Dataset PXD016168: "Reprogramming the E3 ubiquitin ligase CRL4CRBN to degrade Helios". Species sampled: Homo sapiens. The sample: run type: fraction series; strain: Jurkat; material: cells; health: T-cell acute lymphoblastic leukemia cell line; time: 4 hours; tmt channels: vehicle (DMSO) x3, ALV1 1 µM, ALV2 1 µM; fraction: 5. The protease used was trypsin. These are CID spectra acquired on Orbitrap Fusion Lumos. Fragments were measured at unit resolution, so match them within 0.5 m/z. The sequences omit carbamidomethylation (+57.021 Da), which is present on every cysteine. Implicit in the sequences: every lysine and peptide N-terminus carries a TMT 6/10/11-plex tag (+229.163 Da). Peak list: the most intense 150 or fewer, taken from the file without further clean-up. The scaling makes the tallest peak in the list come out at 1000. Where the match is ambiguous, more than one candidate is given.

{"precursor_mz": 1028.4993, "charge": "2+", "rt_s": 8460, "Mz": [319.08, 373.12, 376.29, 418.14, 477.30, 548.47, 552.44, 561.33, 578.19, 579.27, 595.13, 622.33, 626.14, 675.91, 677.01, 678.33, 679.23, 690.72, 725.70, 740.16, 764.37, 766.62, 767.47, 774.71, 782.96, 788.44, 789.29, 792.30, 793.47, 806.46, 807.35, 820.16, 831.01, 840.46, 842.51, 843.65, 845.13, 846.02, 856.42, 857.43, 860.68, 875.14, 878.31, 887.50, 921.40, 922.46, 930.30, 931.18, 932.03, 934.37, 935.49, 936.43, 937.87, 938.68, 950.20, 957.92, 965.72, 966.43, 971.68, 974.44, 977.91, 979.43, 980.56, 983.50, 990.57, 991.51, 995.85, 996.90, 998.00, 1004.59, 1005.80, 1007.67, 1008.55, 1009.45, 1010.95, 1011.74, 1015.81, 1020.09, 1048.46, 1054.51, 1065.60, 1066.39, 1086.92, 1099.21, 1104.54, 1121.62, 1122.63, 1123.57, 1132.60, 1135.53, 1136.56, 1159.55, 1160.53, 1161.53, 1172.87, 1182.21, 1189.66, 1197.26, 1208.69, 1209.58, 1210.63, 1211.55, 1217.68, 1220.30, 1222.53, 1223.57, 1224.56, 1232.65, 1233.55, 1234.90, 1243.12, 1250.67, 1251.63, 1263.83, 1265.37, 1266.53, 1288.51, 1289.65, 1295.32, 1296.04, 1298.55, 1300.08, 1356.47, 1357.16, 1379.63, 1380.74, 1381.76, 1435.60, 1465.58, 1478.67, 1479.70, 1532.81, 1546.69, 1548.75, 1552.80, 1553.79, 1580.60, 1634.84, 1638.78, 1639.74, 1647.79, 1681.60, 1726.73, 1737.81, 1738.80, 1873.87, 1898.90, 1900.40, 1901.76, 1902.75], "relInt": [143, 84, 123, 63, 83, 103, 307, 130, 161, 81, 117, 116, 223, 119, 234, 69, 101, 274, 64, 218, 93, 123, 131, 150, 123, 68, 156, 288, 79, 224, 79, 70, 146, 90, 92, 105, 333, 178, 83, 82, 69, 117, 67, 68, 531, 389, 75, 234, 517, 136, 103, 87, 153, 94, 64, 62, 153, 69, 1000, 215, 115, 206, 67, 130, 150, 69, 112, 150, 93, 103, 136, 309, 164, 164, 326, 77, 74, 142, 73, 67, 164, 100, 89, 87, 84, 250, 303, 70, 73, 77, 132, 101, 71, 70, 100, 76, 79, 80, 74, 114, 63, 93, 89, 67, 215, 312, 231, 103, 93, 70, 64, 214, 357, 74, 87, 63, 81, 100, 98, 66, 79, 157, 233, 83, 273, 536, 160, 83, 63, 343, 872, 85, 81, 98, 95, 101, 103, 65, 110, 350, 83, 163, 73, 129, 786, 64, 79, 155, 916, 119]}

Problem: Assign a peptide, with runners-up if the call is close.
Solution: TYQGLESLEEVCVYH
Confidence: high, 99%

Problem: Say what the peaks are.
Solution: 319.08: y(2); 418.14: y(3); 578.19: y(4); 579.27: y(4) 13C; 622.33: b(3); 679.23: b(4); 764.37: a(5); 792.30: b(5); 793.47: b(5) 13C; 921.40: b(6); 922.46: b(6) 13C; 1048.46: y(8); 1104.54: b(8)-NH3; 1121.62: b(8); 1135.53: y(9); 1222.53: a(9); 1232.65: b(9)-H2O; 1250.67: b(9); 1379.63: b(10); 1478.67: b(11); 1638.78: b(12); 1737.81: b(13)